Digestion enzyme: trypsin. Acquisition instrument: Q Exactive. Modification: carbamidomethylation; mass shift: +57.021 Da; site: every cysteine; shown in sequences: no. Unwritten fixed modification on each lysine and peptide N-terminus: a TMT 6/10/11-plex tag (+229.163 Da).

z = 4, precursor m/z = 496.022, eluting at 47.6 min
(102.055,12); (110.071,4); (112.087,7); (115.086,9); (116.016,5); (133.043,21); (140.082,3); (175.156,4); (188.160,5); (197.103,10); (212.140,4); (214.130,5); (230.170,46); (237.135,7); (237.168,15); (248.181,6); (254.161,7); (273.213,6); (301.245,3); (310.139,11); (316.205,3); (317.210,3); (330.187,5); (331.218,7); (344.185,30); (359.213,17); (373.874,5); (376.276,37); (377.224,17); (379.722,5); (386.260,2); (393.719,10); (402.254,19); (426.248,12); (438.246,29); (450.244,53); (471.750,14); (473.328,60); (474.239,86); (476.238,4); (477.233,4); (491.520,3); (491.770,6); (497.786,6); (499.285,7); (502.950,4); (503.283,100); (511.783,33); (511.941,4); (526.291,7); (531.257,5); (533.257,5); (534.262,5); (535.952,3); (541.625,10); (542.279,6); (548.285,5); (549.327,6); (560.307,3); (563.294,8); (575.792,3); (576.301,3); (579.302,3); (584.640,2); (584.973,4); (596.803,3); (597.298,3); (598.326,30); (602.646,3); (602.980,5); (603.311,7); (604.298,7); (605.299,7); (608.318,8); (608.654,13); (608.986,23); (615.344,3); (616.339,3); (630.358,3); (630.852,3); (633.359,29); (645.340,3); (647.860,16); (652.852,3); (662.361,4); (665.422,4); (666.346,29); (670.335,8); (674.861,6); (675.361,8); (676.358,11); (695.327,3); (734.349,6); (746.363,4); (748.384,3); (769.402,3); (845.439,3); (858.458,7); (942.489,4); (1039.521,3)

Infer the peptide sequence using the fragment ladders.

The precursor appears at m/z 496.022 with charge 4+; its neutral mass is 1980.059 Da.

Series: y; read from: C-terminus; start: water plus a proton (19.018):
y1 376.276: +357.258 = K(+229.16)
y2 473.328: +97.052 = P
y3 633.359: +160.031 = C(+57.02)
y4 748.384: +115.025 = D
y5 845.439: +97.055 = P
y6 942.489: +97.050 = P
What is left from the last y ion to MH+: 1038.58 = an unresolved gap

The b ions, taken from the N-terminus, build up from a proton (1.007):
b1 359.213: +358.206 = E with the terminal +229.16
b2 474.239: +115.026 = possibly D
b3 531.257: +57.018 = G

Between the cleavages of b 531.257 and y 942.489, by the precursor mass: 508.33 = an unresolved gap

Result: E[gap 115.026]G[gap 508.33]PPDCPK, incomplete where a mass is shown.

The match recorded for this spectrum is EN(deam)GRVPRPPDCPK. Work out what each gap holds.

N(deam) weighs 115.027, for the gap of 115.026.
RVPR weighs 508.323, for the gap of 508.33.
Calculated mass 1980.062 Da; observed 1980.059 Da.

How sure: 0.99
Peak identities: 376.276 [y1] | 473.328 [y2] | 237.168 [y2++] | 633.359 [y3] | 748.384 [y4] | 845.439 [y5] | 942.489 [y6] | 471.750 [y6++] | 598.326 [y8++] | 647.860 [y9++] | 503.283 [y11+++] | 541.625 [y12+++] | 359.213 [b1] | 474.239 [b2] | 531.257 [b3] | 344.185 [b4++] | 393.719 [b5++] | 674.861 [b10++] | 450.244 [b10+++] | 615.344 [y3-H2O] | 670.335 [b4-NH3] | 769.402 [b5-NH3] | 511.783 [b7-NH3++] | 560.307 [b8-NH3++] | 666.346 [b10-NH3++] | 746.363 [b11-NH3++] | 331.218 [a1] | 491.520 [precursor-H2O++++] | 491.770 [precursor-NH3++++] | 214.130 [internal-GR] | 254.161 [internal-PR] | 310.139 [internal-PPD] | 563.294 [internal-PRPPD] | 102.055 [imm. E] | 112.087 [imm. R-NH3] | 133.043 [imm. C(cam)] | 230.170 [whole tag] | 675.361 [b10++ iso1]